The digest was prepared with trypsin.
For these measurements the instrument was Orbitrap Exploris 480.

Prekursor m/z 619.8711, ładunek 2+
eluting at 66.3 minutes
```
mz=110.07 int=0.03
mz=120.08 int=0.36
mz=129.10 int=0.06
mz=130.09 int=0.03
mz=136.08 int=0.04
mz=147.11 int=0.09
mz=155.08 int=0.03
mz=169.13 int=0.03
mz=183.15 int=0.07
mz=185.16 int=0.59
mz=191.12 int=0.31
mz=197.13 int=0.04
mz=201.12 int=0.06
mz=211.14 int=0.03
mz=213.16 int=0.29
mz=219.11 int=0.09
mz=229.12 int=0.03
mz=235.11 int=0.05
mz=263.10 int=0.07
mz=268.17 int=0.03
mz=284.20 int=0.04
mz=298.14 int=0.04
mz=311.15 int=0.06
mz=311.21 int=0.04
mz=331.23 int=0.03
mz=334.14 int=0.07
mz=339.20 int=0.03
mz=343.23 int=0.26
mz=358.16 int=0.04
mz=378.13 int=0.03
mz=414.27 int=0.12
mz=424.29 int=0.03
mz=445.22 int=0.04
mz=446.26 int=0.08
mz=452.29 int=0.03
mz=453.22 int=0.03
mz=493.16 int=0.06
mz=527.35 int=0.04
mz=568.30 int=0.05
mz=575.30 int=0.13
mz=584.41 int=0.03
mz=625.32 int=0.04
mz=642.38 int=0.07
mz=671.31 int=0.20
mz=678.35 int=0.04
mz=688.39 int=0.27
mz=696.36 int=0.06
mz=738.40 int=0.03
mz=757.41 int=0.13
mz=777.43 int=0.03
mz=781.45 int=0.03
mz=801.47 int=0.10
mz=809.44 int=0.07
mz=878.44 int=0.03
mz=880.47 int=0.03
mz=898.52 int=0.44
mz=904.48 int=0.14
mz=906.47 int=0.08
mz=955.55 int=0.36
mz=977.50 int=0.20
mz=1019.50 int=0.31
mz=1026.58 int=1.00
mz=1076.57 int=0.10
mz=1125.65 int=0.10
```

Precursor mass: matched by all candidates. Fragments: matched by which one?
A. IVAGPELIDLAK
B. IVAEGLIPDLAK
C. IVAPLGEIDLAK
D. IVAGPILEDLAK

IVAGPILEDLAK, option D. b and y ions matched to peaks: 10 for A, 8 for B, 9 for C and 12 for D.

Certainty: confident
Fragment matches: 129.10 is y1-H2O | 130.09 is y1-NH3 | 147.11 is y1 | 155.08 is GP internal | 183.15 is PI-CO internal | 185.16 is a2 | 201.12 is y2-NH3 | 211.14 is PI internal | 213.16 is b2 | 229.12 is DL internal | 268.17 is GPI internal | 284.20 is b3 | 331.23 is y3 | 339.20 is AGPI internal | 358.16 is LED internal | 446.26 is y4 | 568.30 is PILED internal | 575.30 is y5 | 688.39 is y6 | 801.47 is y7 | 898.52 is y8 | 955.55 is y9 | 1026.58 is y10 | 1125.65 is y11